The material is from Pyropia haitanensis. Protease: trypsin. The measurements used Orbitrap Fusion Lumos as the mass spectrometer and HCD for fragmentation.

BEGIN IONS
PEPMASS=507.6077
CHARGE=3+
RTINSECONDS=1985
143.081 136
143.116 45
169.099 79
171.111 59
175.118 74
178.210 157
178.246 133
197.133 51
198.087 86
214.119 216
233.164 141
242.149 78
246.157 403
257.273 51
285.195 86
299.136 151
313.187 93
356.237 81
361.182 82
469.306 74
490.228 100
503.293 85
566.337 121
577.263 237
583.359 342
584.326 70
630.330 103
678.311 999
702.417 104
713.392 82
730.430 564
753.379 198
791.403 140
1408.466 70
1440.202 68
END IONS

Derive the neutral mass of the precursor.
1519.801 Da; that is (m/z − 1.00728) times 3.

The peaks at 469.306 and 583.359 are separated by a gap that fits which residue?
Here the gap is 114.053, a match for asparagine (N) with its residue mass of 114.043.

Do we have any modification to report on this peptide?
None.

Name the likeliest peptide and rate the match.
{"KGVAINFITSEDAR": "firm, 99%"}

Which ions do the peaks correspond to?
{"169.099": "b2-NH3", "175.118": "y1", "246.157": "y2", "285.195": "b3", "361.182": "y3", "469.306": "b5", "490.228": "y4", "566.337": "b6-NH3", "577.263": "y5", "583.359": "b6", "678.311": "y6", "713.392": "b7-NH3", "730.430": "b7", "791.403": "y7"}

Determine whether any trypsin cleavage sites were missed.
It contains 1, located after K1.